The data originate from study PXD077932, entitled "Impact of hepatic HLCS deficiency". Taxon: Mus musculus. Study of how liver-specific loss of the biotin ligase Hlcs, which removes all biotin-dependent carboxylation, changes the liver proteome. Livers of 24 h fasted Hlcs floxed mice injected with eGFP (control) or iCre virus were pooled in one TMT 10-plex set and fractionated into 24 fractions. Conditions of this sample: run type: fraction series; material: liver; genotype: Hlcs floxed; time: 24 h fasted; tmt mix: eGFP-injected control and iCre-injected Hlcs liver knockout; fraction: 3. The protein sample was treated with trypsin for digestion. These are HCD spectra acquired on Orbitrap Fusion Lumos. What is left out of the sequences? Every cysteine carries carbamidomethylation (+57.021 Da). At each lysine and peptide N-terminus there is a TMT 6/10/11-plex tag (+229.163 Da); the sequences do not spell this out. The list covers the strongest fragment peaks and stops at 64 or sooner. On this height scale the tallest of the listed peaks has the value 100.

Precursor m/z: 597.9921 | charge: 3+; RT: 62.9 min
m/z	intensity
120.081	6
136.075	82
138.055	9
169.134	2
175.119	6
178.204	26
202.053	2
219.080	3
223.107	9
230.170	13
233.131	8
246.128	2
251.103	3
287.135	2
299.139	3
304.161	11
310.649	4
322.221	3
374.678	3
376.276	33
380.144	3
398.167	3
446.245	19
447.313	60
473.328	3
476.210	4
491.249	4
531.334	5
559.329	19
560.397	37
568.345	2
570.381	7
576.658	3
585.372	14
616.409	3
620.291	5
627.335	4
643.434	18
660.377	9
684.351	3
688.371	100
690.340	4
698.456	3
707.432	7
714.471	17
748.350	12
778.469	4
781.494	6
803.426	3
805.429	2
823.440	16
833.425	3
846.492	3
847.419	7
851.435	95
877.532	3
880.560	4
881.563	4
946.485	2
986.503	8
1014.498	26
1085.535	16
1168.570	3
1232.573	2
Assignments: 376.276 y_1 +K; 447.313 y_2 +A; 560.397 y_3 +L; 707.432 y_4 +M(+15.99); 778.469 y_5 +A; 446.245 b_2 +SE; 559.329 b_3 +I; 688.371 b_4 +E; 851.435 b_5 +Y; 1014.498 b_6 +Y; 1085.535 b_7 +A; 1232.573 b_8 +M(+15.99); 643.434 y_4-CH4SO; 714.471 y_5-CH4SO; 877.532 y_6-CH4SO; 833.425 b_5-H2O; 1168.570 b_8-CH4SO; 531.334 a_3; 660.377 a_4; 823.440 a_5; 986.503 a_6; 576.658 precursor-CH4SO^3+; 219.080 AM(+15.99) internal; 136.075 Y immonium; 230.170 whole tag
Proposed peptide: SEIEYYAM(+15.99)LAK
How sure: 99%
Molecular formula: C76[13C]8H132N14[15N]2O24S; Calculated monoisotopic mass: 1790.9530 Da; Mass error: +0.8 ppm; Explained intensity: 75%; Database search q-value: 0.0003; Organism: Mus musculus; Precursor neutral mass: 1790.954 Da